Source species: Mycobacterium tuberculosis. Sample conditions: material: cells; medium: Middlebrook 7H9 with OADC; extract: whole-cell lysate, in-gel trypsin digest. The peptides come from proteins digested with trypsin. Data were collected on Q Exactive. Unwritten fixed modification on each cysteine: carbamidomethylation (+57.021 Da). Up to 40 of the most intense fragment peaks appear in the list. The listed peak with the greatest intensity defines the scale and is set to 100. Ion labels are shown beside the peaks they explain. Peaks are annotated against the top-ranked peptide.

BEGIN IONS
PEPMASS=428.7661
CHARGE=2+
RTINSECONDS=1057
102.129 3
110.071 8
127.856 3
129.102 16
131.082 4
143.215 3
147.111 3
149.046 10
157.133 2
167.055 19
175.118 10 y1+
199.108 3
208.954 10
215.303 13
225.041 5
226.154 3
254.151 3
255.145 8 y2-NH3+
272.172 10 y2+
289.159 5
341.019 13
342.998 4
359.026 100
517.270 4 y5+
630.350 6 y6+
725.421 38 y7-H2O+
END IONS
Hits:
* LLLSASPR: secure
Mods: none
Formula: C38H69N11O11
Calculated monoisotopic mass: 855.5178 Da
Precursor mass error: -0.2 ppm
Explained intensity: 25%
Cleavages seen: 4 of 7
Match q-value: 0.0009
Protein's organism: Mycobacterium tuberculosis
Neutral mass: 855.518 Da